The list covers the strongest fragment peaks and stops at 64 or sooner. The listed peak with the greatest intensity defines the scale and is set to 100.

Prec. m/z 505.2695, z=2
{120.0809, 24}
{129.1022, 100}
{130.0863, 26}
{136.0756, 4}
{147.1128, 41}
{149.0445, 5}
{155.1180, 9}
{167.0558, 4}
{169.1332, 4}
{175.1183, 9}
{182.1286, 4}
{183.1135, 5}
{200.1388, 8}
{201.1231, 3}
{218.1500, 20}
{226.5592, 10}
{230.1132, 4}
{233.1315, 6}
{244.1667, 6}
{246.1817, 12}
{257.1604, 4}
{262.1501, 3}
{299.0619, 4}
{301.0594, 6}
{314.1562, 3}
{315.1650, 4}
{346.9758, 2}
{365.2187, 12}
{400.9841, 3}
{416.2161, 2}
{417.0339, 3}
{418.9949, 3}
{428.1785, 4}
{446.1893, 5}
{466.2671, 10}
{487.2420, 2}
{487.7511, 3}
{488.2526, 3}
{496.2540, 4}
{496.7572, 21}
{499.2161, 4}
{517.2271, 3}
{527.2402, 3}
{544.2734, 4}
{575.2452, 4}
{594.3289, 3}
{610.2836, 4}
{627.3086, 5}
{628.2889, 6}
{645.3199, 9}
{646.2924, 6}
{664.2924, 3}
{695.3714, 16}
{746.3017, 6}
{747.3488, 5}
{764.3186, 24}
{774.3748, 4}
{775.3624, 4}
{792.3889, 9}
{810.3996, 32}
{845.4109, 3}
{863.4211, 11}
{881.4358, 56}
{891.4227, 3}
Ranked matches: {"KADTQTFAK": "high"}
Mods: none
Theoretical neutral mass: 1008.5240 Da
Share of listed intensity explained: 72%
Bonds covered: 8 of 8
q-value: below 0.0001
Protein match: Fe-S oxidoreductase (Ferpe_0414, H9UAL1)
Protein's organism: Fervidobacterium pennivorans
Precursor neutral mass: 1008.524 Da
Order not shown by the fragments: none
Annotation:
- y1-H2O, 129.1022
- y8, 881.4358
- y1, 147.1128
- y7, 810.3996
- y1-NH3, 130.0863
- imm F, 120.0809
- prec-NH3^2, 496.7572
- y2, 218.1500
- y6, 695.3714
- y3, 365.2187
- b8, 863.4211
- y4, 466.2671
- b7, 792.3889
- b6, 645.3199
- b2, 200.1388
- b6-NH3, 628.2889
- b2-NH3, 183.1135
- internal DTQT, 446.1893
- b6-H2O, 627.3086
- b7-H2O, 774.3748
- b7-NH3, 775.3624
- b3, 315.1650
- b2-H2O, 182.1286
- internal TQ, 230.1132
- b5, 544.2734
- b6-H2O^2, 314.1562
- b8-H2O, 845.4109
- y5, 594.3289
- y2-NH3, 201.1231
- b4, 416.2161

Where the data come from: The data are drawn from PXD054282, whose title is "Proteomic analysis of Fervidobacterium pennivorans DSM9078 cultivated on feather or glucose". The analysed material came from Fervidobacterium pennivorans DSM 9078. Conditions of this sample: strain: DSM 9078; genome: CP003260. Protease used: trypsin. The measurements were made on Orbitrap Exploris 480.